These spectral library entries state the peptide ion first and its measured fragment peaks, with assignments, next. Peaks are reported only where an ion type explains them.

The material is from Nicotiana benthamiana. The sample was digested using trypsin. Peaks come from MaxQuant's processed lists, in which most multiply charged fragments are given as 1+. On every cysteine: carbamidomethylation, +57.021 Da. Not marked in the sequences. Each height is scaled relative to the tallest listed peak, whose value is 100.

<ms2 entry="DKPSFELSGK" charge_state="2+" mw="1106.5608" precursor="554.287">
<mzs>102.055 120.081 129.102 130.086 147.113 186.123 187.108 204.135 226.119 227.103 244.130 291.167 341.184 404.252 461.205 574.287 680.364 767.393 846.438 864.445 992.541</mzs>
<intensities>3 17 79 8 15 2 5 4 24 2 11 3 5 5 5 4 5 8 3 100 6</intensities>
<assignment>"E immonium" "F immonium" "y1-H2O" "y1-NH3" "y1" "y2-H2O" "y2-NH3" "y2" "b2-H2O" "b2-NH3" "b2" "y3" "b3" "y4" "int. PSFE" "int. PSFEL" "y6" "y7" "y8-H2O" "y8" "y9"</assignment>
</ms2>
Probability: 0.99

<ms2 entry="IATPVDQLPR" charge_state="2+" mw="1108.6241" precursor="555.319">
<mzs>101.071 155.081 157.133 169.133 171.112 173.092 175.119 181.097 185.128 197.128 199.107 242.149 272.172 286.176 312.155 385.255 513.314 553.297 628.341 727.409 824.461 907.499 925.509 978.535 996.545</mzs>
<intensities>1 3 10 5 2 3 4 2 26 4 2 2 5 8 1 2 9 1 19 13 100 17 31 12 8</intensities>
<assignment>"Q immonium" "int. AT-H2O" "a2" "int. PV-CO" "int. TP-CO" "int. AT" "y1" "int. TP-H2O" "b2" "int. PV" "int. TP" "int. QL" "y2" "b3" "int. PVD" "y3" "y4" "int. PVDQL" "y5" "y6" "y7" "y8-H2O" "y8" "y9-H2O" "y9"</assignment>
</ms2>
Probability: 0.99

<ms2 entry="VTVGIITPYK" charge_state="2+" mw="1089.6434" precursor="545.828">
<mzs>129.102 130.086 136.076 147.113 173.128 183.113 201.123 258.145 270.181 282.181 284.197 310.177 357.213 371.227 407.229 508.276 621.361 734.445 791.467 890.535 991.582</mzs>
<intensities>37 12 21 29 71 28 49 8 6 13 30 6 3 5 68 28 26 13 100 67 21</intensities>
<assignment>"y1-H2O" "y1-NH3" "Y immonium" "y1" "a2" "b2-H2O" "b2" "int. TVG" "int. VGI" "b3-H2O" "int. GII" "y2" "b4" "int. TVGI" "y3" "y4" "y5" "y6" "y7" "y8" "y9"</assignment>
</ms2>
Probability: 0.99

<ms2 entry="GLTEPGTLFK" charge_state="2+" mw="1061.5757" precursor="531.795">
<mzs>102.055 120.081 129.102 130.086 143.118 147.113 155.081 171.113 187.144 197.128 203.103 213.087 215.139 231.098 254.150 272.159 294.181 369.214 383.192 407.264 437.737 516.283 565.334 644.376 662.387 773.420 791.429 892.478</mzs>
<intensities>9 52 20 7 41 15 3 20 3 4 11 7 12 11 13 8 6 2 8 3 2 4 3 4 100 7 9 23</intensities>
<assignment>"E immonium" "F immonium" "y1-H2O" "y1-NH3" "a2" "y1" "int. PG" "b2" "int. LT-CO" "int. LT-H2O" "int. TE-CO" "int. TE-H2O" "int. LT" "int. TE" "b3-H2O" "b3" "y2" "int. PGTL" "b4-H2O" "y3" "y8-H2O^2+" "int. PGTLF" "y5" "y6-H2O" "y6" "y7-H2O" "y7" "y8"</assignment>
</ms2>
Probability: 0.99

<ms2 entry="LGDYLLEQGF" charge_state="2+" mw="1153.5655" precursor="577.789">
<mzs>101.071 102.055 120.081 136.076 143.118 166.086 171.113 186.088 199.180 215.139 223.108 227.175 240.098 243.134 249.160 258.108 277.155 279.098 286.140 333.155 334.139 336.119 351.166 371.193 390.238 421.208 428.214 449.203 462.200 463.183 480.210 534.293 544.280 562.287 593.294 647.376 675.372 804.413</mzs>
<intensities>11 10 100 15 2 54 5 4 6 6 45 5 12 11 6 11 11 4 19 16 6 13 13 6 5 17 4 20 3 3 2 16 3 22 4 3 8 2</intensities>
<assignment>"Q immonium" "E immonium" "F immonium" "Y immonium" "a2" "y1" "b2" "int. QG" "int. LL-CO" "int. LE-CO" "y2" "int. LL" "int. EQ-H2O" "int. LE" "int. YL-CO" "int. EQ" "int. YL" "int. DY" "b3" "y3-H2O" "y3-NH3" "int. GDY" "y3" "int. LEQ" "int. YLL" "a4" "int. LEQG" "b4" "y4-H2O" "y4-NH3" "y4" "a5" "b5-H2O" "b5" "y5" "a6" "b6" "b7"</assignment>
</ms2>
Probability: 0.99